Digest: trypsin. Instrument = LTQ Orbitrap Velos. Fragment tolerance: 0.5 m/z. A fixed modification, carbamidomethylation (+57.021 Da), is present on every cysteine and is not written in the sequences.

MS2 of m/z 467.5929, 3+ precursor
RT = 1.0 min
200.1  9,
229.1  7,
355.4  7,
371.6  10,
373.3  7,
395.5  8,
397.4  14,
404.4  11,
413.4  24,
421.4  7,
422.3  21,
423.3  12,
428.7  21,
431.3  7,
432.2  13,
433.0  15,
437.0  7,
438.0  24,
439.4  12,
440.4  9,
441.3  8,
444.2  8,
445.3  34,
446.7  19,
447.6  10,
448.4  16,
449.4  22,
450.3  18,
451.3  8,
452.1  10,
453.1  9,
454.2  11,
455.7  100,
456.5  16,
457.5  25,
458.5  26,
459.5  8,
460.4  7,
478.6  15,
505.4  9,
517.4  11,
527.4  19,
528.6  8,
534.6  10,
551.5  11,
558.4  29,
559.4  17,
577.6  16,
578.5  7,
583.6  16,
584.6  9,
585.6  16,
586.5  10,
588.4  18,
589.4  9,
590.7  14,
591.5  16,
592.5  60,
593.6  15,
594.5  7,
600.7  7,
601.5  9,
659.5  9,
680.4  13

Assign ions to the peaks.
200.1 [b2], 422.3 [b8^2], 438.0 [y8^2], 445.3 [y4], 527.4 [b5], 528.6 [b5 M+1], 558.4 [y5], 592.5 [y11-18^2], 601.5 [y11^2], 659.5 [y6]

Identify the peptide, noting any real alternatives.
AQDLVNTTLANIK, 95%

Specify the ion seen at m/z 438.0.
That's y8^2 at m/z 438.0, in other words the last 8 residues (NTTLANIK), charge 2+.

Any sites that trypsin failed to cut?
No.

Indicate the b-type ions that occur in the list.
b2, b5 and b8.